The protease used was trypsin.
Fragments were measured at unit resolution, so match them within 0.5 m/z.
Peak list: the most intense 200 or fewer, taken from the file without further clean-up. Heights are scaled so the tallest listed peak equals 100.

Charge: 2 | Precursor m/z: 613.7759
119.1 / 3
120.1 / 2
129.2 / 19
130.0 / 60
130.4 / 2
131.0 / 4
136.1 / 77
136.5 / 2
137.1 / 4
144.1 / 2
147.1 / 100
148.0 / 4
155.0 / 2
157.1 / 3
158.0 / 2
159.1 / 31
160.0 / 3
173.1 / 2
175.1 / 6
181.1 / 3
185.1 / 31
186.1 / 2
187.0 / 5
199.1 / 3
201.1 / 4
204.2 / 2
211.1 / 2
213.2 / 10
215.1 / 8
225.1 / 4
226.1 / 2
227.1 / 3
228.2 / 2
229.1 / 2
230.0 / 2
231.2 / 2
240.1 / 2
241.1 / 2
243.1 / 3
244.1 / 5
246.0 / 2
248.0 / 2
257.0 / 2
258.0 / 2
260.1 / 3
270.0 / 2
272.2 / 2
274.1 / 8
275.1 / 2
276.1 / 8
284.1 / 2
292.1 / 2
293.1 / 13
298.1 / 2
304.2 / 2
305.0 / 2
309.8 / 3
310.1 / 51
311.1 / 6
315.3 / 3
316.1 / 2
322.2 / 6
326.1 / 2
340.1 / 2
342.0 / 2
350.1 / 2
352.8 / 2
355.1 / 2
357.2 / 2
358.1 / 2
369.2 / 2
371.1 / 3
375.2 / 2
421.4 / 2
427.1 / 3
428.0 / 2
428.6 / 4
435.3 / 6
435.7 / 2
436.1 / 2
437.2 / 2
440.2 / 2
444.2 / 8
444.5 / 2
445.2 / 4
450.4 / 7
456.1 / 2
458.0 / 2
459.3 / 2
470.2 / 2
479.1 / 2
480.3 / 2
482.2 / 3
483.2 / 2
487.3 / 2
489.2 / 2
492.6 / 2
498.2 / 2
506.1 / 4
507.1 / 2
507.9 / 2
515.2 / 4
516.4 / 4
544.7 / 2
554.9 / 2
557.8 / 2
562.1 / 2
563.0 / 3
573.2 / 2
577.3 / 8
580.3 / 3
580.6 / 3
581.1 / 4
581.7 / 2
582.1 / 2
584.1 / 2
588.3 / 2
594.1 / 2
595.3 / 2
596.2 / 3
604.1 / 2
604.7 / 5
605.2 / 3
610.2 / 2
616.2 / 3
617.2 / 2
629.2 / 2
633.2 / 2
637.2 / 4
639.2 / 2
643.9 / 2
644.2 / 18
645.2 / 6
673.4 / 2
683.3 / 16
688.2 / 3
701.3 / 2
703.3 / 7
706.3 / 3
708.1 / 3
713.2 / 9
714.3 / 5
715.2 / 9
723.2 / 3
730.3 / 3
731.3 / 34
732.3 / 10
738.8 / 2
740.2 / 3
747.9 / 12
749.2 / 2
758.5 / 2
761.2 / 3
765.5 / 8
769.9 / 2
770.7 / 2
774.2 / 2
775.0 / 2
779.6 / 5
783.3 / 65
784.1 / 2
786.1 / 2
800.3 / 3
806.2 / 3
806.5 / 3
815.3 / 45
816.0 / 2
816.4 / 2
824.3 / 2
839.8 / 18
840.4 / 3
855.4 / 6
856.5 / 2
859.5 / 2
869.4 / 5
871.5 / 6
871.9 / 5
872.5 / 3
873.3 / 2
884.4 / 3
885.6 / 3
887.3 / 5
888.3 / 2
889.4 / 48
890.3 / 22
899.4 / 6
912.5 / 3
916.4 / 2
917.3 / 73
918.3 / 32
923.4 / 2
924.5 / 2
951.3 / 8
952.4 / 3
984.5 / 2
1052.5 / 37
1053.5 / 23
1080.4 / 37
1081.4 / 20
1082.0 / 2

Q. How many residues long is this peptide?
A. Residues: 10.

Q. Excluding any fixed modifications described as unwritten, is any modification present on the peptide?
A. No, none.

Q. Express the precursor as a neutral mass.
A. 1225.537 Da, the result of (m/z minus 1.00728) times 2.

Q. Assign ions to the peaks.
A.
- 147.1: y1 +Q
- 310.1: y2 +Y
- 783.3: y6
- 244.1: b2 +SR
- 444.2: b4 +AE
- 515.2: b5 +A
- 644.2: b6 +E
- 731.3: b7 +S
- 917.3: b8 +W
- 1080.4: b9 +Y
- 129.2: y1-H2O
- 130.0: y1-NH3
- 292.1: y2-H2O
- 293.1: y2-NH3
- 479.1: y3-NH3
- 227.1: b2-NH3
- 298.1: b3-NH3
- 427.1: b4-NH3
- 498.2: b5-NH3
- 713.2: b7-H2O
- 899.4: b8-H2O
- 136.1: Imm-Y
- 159.1: Imm-W
- 645.2: b6 isotope
- 732.3: b7 isotope
- 918.3: b8 isotope
- 1081.4: b9 isotope

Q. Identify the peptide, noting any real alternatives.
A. SRAEAESWYQ
Probability: 99%